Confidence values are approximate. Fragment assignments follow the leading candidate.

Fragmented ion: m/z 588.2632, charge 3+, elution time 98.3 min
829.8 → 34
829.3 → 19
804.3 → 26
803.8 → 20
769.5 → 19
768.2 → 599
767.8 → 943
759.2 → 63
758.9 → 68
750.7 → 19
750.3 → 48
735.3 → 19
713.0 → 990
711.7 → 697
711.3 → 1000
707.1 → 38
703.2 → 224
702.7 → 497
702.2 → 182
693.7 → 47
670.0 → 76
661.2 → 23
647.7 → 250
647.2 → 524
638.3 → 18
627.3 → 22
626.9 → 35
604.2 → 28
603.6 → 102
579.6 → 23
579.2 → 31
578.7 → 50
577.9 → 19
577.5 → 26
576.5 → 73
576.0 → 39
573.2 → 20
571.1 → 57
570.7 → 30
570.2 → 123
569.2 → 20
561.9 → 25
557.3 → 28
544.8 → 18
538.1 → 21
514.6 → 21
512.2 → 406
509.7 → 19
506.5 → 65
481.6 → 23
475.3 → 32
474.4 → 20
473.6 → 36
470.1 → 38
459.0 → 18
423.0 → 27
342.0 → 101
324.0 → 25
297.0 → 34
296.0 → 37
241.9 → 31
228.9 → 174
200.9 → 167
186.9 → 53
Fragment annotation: 661.2 [y5], 603.6 [y10^2], 647.2 [y11^2], 711.3 [y12^2], 767.8 [y13^2], 512.2 [y13^3], 228.9 [b2], 342.0 [b3], 470.1 [b4], 557.3 [b5], 702.2 [y12-H2O^2]
Proposed peptides: {"DLIQSMDDAIDMMHK": "high, 99%"}
Modified residues: none | Molecular formula: C72H119N19O26S3 | Theoretical neutral mass: 1761.7736 Da | Intensity explained: 41% | Cleavages seen: 5 of 14 | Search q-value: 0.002 | Observed mass: 1761.768 Da | Order taken from the database: D1-L2, M6-I10, D11-K15

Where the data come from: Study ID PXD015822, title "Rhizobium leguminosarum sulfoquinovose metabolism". The sample analysed here came from Rhizobium cf. leguminosarum. Experimental condition: material: whole cell lysate; treatment: sulfoquinovose. The proteins were cleaved with trypsin. For these measurements the instrument was LTQ Orbitrap Elite and fragmentation was done by CID. Fragments were measured at unit resolution, so match them within 0.5 m/z.